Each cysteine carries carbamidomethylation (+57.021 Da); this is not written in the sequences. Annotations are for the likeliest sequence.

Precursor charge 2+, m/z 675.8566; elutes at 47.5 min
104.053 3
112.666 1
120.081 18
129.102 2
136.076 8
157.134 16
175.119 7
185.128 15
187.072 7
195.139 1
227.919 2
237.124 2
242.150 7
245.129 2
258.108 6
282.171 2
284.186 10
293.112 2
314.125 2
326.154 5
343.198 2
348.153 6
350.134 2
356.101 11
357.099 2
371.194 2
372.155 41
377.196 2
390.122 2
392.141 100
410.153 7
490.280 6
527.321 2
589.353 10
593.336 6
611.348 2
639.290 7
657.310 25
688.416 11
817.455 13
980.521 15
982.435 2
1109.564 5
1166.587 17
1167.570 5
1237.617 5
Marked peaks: 175.12 -> y_1, 377.20 -> y_3, 490.28 -> y_4, 589.35 -> y_5, 688.42 -> y_6, 817.46 -> y_7, 980.52 -> y_8, 1109.56 -> y_9, 1166.59 -> y_10, 1237.62 -> y_11, 185.13 -> b_2, 242.15 -> b_3, 371.19 -> b_4, 157.13 -> a_2, 343.20 -> a_4, 258.11 -> internal AGE, 350.13 -> internal GEY, 104.05 -> imm M, 136.08 -> imm Y
Leading candidate: LAGEYEVVLAMR
Certainty: high, 99%
PTMs: none
Calculated mass: 1349.7013 Da
Mass error: -2.0 ppm
Explained intensity: 35%
Cleavages seen: 10 of 11
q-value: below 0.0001
Organism: Myxococcus xanthus
Observed mass: 1349.699 Da

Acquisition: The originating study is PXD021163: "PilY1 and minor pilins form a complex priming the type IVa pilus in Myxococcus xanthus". Derived from Myxococcus xanthus DK 1622. Sample conditions: strain: DK1622 derivative. Digestion was done with trypsin. The instrument used was Q Exactive.